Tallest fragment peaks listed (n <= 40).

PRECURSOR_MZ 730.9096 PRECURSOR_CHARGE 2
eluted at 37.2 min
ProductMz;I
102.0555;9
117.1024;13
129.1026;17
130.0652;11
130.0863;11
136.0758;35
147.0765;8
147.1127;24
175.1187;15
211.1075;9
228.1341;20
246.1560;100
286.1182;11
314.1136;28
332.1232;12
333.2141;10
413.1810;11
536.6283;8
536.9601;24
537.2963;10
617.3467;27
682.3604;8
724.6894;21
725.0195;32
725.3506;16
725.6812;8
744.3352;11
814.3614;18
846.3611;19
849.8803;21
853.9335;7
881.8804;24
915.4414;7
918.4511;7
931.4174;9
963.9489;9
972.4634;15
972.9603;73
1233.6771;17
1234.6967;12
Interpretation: VQPSDQVGKVIYK
Reliability: tentative
Precursor neutral mass: 1459.805 Da
Peak annotations: 129.1026 -> y1-18, 130.0863 -> y1-17, 136.0758 -> immonium Y, 147.1127 -> y1, 211.1075 -> b2-17, 228.1341 -> b2, 617.3467 -> y11(2+), 1233.6771 -> y11

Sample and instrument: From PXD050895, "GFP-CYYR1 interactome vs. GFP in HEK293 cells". Taxon: Homo sapiens. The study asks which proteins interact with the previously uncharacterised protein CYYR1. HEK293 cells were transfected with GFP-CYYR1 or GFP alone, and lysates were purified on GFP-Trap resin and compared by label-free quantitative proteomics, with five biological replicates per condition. Sample conditions: strain: HEK293; material: cell lysate; extract: GFP-Trap affinity pull-down. The peptides result from digestion with trypsin. Instrument used: Q Exactive HF-X. Fragmentation used: HCD.